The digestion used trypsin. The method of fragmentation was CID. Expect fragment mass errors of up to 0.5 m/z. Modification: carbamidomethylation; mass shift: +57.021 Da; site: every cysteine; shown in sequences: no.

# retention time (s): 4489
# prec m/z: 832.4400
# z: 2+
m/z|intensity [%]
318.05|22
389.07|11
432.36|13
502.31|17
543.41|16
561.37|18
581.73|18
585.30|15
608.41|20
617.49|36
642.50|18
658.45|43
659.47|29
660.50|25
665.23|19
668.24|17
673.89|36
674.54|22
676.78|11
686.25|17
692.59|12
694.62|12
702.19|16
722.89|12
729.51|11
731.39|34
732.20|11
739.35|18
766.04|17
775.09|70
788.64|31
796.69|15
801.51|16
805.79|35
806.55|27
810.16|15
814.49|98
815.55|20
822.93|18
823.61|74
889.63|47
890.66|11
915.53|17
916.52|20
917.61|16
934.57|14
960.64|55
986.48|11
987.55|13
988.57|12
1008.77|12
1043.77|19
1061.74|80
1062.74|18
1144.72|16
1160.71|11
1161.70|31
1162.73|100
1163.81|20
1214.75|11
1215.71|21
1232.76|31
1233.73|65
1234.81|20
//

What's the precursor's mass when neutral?
In daltons, 1662.865, from (m/z − 1.00728) × 2.

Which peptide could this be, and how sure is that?
DSDIATTATKVELATK, probability 99%

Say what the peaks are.
1162.73: y11, 1061.74: y10, 823.61: parent-H2O^2, 775.09: y15^2, 1233.73: y12, 960.64: y9, 889.63: y8, 617.49: y12^2, 731.39: y14^2, 1232.76: b12, 788.64: y7, 660.50: y6, 318.05: b3, 1215.71: b12-NH3 or y12-H2O, 1163.81: y11 M+1, 1234.81: y12 M+1, 561.37: y5, 1062.74: y10 M+1, 642.50: y6-H2O, 502.31: b5, 543.41: y5-H2O, 1144.72: y11-H2O, 585.30: b6-H2O, 432.36: y4, 987.55: b10-NH3, 1214.75: b12-H2O, 986.48: b10-H2O, 890.66: y8 M+1

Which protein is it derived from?
Large ribosomal subunit protein uL18 (rplR, A6QJ76), residues 60 to 75.

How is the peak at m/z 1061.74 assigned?
The peak at m/z 1061.74 comes from y10, that is, the last 10 residues (TATKVELATK), charge 1+.